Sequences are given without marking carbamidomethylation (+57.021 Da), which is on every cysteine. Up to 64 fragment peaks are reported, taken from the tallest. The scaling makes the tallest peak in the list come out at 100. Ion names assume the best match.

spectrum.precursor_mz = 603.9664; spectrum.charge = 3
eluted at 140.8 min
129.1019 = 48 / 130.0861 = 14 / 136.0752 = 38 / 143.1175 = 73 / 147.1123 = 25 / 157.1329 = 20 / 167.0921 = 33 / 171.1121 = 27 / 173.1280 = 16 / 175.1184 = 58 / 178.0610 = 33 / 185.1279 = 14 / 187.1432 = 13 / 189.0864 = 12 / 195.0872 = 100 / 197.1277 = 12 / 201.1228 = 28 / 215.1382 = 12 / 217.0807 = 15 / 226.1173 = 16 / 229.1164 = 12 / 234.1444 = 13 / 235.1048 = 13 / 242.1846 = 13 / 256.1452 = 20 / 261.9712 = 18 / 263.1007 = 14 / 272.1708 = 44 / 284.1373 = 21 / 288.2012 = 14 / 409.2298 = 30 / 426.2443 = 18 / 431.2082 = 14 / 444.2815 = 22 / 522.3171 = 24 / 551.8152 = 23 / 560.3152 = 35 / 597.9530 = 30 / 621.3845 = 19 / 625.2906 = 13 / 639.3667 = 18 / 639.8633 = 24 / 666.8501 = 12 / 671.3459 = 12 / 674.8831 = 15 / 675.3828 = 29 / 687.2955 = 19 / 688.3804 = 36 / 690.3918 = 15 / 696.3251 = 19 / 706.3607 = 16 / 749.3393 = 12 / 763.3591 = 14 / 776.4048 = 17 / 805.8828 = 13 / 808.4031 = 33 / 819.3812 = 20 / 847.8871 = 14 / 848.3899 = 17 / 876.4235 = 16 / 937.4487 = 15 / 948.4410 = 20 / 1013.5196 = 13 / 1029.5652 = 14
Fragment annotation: y(1) 175.1184, y(2) 272.1708, y(3) 409.2298, y(4) 522.3171, y(5) 621.3845, y(9) 1013.5196, y(12) 2+ 666.8501, y(14) 2+ 808.4031, b(2) 195.0872, b(5) 625.2906, b(6) 696.3251, y(14)-CH4SO 2+ 776.4048, b(9)-H2O 937.4487, a(2) 167.0921, prec-H2O 3+ 597.9530, internal-PWF 431.2082
Potential peptides:
1) GHPWFATGTSM[Oxidation]VLHPR (99%)
Modified residues: oxidation on M11
Formula: C82H120N24O21S
Calculated mass: 1808.8781 Da
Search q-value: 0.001
Stretches of unproven order: G1-H2, P3-W4, G8-M11

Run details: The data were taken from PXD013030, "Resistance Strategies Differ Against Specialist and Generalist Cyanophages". Digestion was done with trypsin. Recorded with HCD fragmentation (instrument: Q Exactive).